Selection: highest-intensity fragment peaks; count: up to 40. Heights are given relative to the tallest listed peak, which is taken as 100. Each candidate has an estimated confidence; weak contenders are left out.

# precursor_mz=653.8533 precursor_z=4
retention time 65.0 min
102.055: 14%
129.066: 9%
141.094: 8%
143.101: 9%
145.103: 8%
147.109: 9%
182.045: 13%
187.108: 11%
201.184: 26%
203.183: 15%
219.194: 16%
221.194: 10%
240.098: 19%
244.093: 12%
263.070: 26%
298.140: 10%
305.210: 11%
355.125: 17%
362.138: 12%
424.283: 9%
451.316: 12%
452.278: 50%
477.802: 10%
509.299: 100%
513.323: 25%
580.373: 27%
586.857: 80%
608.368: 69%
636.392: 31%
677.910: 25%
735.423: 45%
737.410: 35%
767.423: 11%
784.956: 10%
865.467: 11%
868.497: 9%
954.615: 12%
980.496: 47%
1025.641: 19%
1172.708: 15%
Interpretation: (itraq8)-FGVEQDVDM(ox)VFASFIRK(itraq8)
Estimated probability: 0.99
Competing matches: nothing close
Modifications: an iTRAQ 8-plex tag on the N-terminus, oxidation on M9 and an iTRAQ 8-plex tag on K17; Formula: C105[13C]14H186N28[15N]2O33S; Share of listed intensity explained: 75%; Bonds covered: 12 of 16; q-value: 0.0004; Observed mass: 2611.384 Da; Residues the ladder does not order: D8-M9, S13-R16
Labelled peaks: 102.055 = imm. E, 244.093 = internal-QD, 263.070 = internal-DM(ox), 305.210 = tag ion, 362.138 = internal-VDM(ox), 424.283 = a1+, 451.316 = y1+, 452.278 = b1+, 477.802 = y5++, 509.299 = b2+, 513.323 = y6++, 580.373 = a3+, 586.857 = y7++, 608.368 = b3+, 636.392 = y8++, 735.423 = y10-CH4SO++, 737.410 = b4+, 767.423 = y10++, 865.467 = b5+, 954.615 = y5+, 980.496 = b6+, 1025.641 = y6+, 1172.708 = y7+

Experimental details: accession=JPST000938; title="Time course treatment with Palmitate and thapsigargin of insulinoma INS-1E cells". Source species: Rattus rattus. Experimental condition: material: INS-1E insulinoma cells; strain: INS-1E. The enzyme used for digestion was trypsin. The peptide ions were fragmented by HCD; the mass spectrometer was LTQ Orbitrap Velos.